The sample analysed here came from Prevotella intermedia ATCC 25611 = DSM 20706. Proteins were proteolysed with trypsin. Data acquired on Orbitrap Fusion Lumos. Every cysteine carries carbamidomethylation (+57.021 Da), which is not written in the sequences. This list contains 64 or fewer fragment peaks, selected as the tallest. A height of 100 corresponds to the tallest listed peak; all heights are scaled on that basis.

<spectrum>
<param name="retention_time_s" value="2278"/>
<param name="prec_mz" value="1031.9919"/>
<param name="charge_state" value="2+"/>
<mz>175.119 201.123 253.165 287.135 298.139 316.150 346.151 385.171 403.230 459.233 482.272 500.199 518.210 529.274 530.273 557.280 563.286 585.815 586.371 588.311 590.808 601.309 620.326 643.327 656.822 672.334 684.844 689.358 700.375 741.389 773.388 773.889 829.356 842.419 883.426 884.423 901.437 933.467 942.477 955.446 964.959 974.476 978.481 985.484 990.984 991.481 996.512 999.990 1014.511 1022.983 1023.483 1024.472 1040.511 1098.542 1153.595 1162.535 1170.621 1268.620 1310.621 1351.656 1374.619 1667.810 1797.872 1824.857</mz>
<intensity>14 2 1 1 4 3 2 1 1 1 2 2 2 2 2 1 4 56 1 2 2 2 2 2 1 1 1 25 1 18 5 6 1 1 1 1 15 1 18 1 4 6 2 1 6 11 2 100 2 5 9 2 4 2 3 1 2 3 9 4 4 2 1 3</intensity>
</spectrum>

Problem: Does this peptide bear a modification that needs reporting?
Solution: Yes, record oxidation on M7.

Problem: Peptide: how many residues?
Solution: Its length is 18 residues.

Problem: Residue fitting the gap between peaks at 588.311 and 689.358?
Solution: The gap amounts to 101.047; the matching residue is threonine (T) at residue mass 101.048.

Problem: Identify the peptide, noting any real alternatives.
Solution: DSISDLM(+15.99)DIRPDTANVER
Chance of being right: 0.99

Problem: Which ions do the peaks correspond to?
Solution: 175.119 [y1], 201.123 [int(SI)], 287.135 [y2-NH3], 298.139 [b3-H2O], 316.150 [b3], 385.171 [b4-H2O], 403.230 [y3], 482.272 [int(DIRP)], 500.199 [b5-H2O], 518.210 [b5], 529.274 [y9^2+], 585.815 [y10^2+], 588.311 [y5], 643.327 [y11^2+], 672.334 [y6-NH3], 689.358 [y6], 741.389 [y13-CH4SO^2+], 773.388 [y13^2+], 773.889 [y13^2+ isotope], 829.356 [b8-CH4SO], 883.426 [y8-H2O], 884.423 [y8-H2O isotope], 901.437 [y8], 942.477 [y17-CH4SO^2+], 974.476 [y17^2+], 999.990 [precursor-CH4SO^2+], 1022.983 [precursor-H2O^2+], 1023.483 [precursor-NH3^2+], 1040.511 [y9-NH3], 1098.542 [b10-CH4SO], 1153.595 [y10-NH3], 1162.535 [b10], 1170.621 [y10], 1268.620 [y11-NH3], 1310.621 [b12-CH4SO], 1374.619 [b12], 1824.857 [b17-CH4SO]

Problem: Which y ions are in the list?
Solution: y1, y3, y5, y6, y8, y9, y10, y11, y13 and y17.

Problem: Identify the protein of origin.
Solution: P-type Zn(2+) transporter (cadA, A0A2M8TVV3), residues 113 to 130; number of other genes with the same peptide: 6.